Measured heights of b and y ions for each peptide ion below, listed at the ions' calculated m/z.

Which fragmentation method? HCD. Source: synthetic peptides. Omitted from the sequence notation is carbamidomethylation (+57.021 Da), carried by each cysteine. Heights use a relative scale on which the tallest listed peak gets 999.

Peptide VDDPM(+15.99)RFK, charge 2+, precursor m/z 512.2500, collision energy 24
[330.130, 285] (b3)
[347.689, 714] (y5^2)
[405.202, 999] (y6^2)
[462.716, 285] (y7^2)
[694.370, 285] (y5)

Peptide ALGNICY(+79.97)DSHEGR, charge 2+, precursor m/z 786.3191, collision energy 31
[175.119, 260] (y1)
[185.128, 270] (b2)
[232.140, 220] (y2)
[242.150, 70] (b3)
[356.193, 310] (b4)
[361.183, 90] (y3)
[469.277, 70] (b5)
[498.242, 50] (y4)
[552.184, 290] (y8^2)
[585.274, 250] (y5)
[608.726, 170] (y9^2)
[694.258, 480] (y11^2)
[700.301, 200] (y6)
[750.800, 60] (y12^2)
[943.331, 380] (y7)
[1103.361, 999] (y8)
[1216.445, 230] (y9)
[1387.510, 170] (y11)

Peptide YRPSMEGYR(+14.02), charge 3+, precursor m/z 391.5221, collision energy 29
[189.135, 619] (y1)
[252.632, 20] (b4^2)
[320.172, 300] (b2)
[352.198, 180] (y2)
[409.219, 999] (y3)
[504.257, 679] (b4)
[505.248, 200] (y8^2)
[538.262, 779] (y4)
[635.297, 340] (b5)
[669.302, 70] (y5)
[756.334, 30] (y6)

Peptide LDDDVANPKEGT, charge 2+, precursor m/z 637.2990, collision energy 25
[120.066, 40] (y1)
[177.087, 50] (y2)
[229.118, 100] (b2)
[344.145, 170] (b3)
[434.225, 70] (y4)
[459.172, 200] (b4)
[531.277, 999] (y5)
[549.259, 130] (b10^2)
[558.241, 160] (b5)
[577.770, 140] (b11^2)
[580.757, 50] (y11^2)
[629.278, 90] (b6)
[645.320, 350] (y6)
[716.357, 619] (y7)
[743.321, 260] (b7)
[815.426, 160] (y8)
[930.453, 180] (y9)
[968.468, 70] (b9)
[1045.480, 110] (y10)
[1160.507, 290] (y11)

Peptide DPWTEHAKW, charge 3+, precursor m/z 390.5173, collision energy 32
[205.097, 829] (y1)
[213.087, 500] (b2)
[271.148, 609] (y4^2)
[333.192, 509] (y2)
[386.193, 849] (y6^2)
[404.229, 549] (y3)
[479.233, 260] (y7^2)
[541.288, 829] (y4)
[670.331, 400] (y5)
[771.378, 999] (y6)

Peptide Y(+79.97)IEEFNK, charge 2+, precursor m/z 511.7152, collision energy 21
[147.113, 80] (y1)
[261.156, 110] (y2)
[357.121, 370] (b2)
[390.200, 20] (y6^2)
[408.224, 150] (y3)
[486.164, 90] (b3)
[537.267, 310] (y4)
[615.206, 80] (b4)
[666.309, 999] (y5)
[762.275, 30] (b5)
[779.393, 60] (y6)
[876.318, 30] (b6)